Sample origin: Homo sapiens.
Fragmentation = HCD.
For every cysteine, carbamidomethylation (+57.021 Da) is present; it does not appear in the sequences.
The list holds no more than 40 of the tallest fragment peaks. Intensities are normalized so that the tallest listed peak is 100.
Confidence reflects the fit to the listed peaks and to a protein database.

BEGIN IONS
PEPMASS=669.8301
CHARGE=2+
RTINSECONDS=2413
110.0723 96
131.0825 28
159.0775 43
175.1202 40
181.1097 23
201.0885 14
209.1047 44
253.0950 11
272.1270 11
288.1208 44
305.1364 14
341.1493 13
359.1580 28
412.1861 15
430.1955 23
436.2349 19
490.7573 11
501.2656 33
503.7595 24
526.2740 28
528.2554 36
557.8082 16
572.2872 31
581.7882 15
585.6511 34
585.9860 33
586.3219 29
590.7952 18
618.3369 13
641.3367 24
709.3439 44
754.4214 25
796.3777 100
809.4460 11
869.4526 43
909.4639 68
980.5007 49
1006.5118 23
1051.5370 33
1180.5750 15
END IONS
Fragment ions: 175.1202 [y1] | 572.2872 [y4] | 709.3439 [y5] | 796.3777 [y6] | 909.4639 [y7] | 980.5007 [y8] | 490.7573 [y8++] | 1051.5370 [y9] | 526.2740 [y9++] | 1180.5750 [y10] | 590.7952 [y10++] | 159.0775 [b2] | 288.1208 [b3] | 359.1580 [b4] | 430.1955 [b5] | 581.7882 [y10-H2O++] | 341.1493 [b4-H2O] | 412.1861 [b5-H2O] | 131.0825 [a2] | 201.0885 [int(AE)] | 272.1270 [int(AEA)] | 110.0723 [imm. H]
Possible peptides:
1. SAEAALSHSYFR	0.99
Modifications: none
Chemical formula: C59H87N17O19
Calculated mass: 1337.6364 Da
Taxon: Homo sapiens